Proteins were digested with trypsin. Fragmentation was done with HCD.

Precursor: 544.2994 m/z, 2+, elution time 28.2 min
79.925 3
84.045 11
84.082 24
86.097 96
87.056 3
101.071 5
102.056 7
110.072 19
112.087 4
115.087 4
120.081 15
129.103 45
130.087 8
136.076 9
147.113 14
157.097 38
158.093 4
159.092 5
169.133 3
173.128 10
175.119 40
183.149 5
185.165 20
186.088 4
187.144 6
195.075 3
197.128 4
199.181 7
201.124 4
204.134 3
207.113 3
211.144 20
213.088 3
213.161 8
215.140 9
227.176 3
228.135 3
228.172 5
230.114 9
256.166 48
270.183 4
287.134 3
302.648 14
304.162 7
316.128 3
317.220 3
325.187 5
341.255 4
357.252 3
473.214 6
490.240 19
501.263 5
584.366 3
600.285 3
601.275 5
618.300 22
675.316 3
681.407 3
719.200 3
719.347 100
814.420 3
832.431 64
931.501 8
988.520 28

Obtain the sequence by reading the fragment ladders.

The neutral mass is 1086.584 Da for the 2+ precursor at m/z 544.2994.

y ladder, starting at 19.018 for water plus a proton, read from the C-terminus:
y1 175.119: +156.101 = R
y2 304.162: +129.043 = E
y3 490.240: +186.078 = W
y4 618.300: +128.060 = Q
y5 719.347: +101.047 = T
y6 832.431: +113.084 = L/I
y7 931.501: +99.070 = V
y8 988.520: +57.019 = G
Subtract the last y ion from the whole peptide (MH+): 99.07 = V

Starting from a proton (1.007), the b series reads from the N-terminus:
b 157.097: +156.090 = a mass that would fit R, or G + V
b 256.166: +99.069 = V

The matched peptide is VGVITQWER, calculated mass 1086.582 Da. These steps cannot tell L from I.

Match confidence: 0.99
Identified fragments: 719.347 y5 | 86.097 Imm-L/I | 832.431 y6 | 256.166 b3 | 129.103 a2 | 175.119 y1 | 157.097 b2 | 988.520 y8 | 618.300 y4 | 185.165 int. VI-CO | 490.240 y3 | 84.045 Imm-E-H2O | 230.114 int. TQ | 215.140 int. IT | 931.501 y7 | 213.161 int. VI | 304.162 y2 | 102.056 Imm-E | 473.214 y3-NH3 | 187.144 int. IT-CO | 101.071 Imm-Q | 601.275 y4-NH3 | 159.092 Imm-W | 228.172 a3 | 270.183 int. GVI | 112.087 Imm-R-NH3 | 158.093 y1-NH3 | 197.128 int. IT-H2O | 814.420 y6-H2O | 287.134 y2-NH3 | 316.128 int. WE | 600.285 y4-H2O